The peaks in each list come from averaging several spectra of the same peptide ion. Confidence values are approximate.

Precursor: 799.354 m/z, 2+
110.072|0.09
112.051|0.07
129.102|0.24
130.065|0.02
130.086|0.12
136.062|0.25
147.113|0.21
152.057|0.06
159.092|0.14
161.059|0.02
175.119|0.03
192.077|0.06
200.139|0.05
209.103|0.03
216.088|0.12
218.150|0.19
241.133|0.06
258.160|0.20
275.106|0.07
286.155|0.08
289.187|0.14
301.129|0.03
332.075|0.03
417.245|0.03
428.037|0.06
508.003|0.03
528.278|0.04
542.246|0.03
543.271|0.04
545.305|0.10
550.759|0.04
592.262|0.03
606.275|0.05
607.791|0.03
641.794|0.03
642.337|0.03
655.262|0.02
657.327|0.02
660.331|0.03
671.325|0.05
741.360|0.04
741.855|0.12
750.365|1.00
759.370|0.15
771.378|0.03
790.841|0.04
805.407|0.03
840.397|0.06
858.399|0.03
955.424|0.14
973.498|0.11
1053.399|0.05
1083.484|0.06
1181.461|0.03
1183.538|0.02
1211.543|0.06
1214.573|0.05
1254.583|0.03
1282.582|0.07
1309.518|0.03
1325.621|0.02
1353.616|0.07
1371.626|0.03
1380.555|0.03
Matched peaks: 147.113 [y1 +K]; 218.150 [y2 +A]; 289.187 [y3 +A]; 417.245 [y4 +Q]; 545.305 [y5 +Q]; 660.331 [y6 +D]; 592.262 [y10++]; 286.155 [b2 +WV]; 642.337 [b5 +EAR]; 771.378 [b6 +E]; 1053.399 [b8 +S[+79.9663]D]; 1181.461 [b9 +Q]; 1309.518 [b10 +Q]; 655.262 [b10++]; 1380.555 [b11 +A]; 129.102 [y1-H2O]; 130.086 [y1-NH3]; 200.139 [y2-H2O]; 528.278 [y5-NH3]; 858.399 [y8-H3PO4]; 543.271 [y10-H3PO4++]; 1214.573 [y11-H3PO4]; 607.791 [y11-H3PO4++]; 657.327 [y12-H3PO4++]; 840.397 [b7-H3PO4]; 955.424 [b8-H3PO4]; 1083.484 [b9-H3PO4]; 542.246 [b9-H3PO4++]; 1211.543 [b10-H3PO4]; 606.275 [b10-H3PO4++]; 1282.582 [b11-H3PO4]; 641.794 [b11-H3PO4++]; 1353.616 [b12-H3PO4]; 258.160 [a2]; 750.365 [precursor-H3PO4++]; 790.841 [precursor-NH3++]; 159.092 [imm W]
Putative IDs: {"WVEARES[+79.9663]DQQAAK": "99%"}
Modifications: phosphorylation on S7; Calculated monoisotopic mass: 1596.6934 Da; Intensity explained: 68%; Backbone bonds with an ion: 10 of 12

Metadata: The sample was obtained from Escherichia coli. Fragmentation = HCD.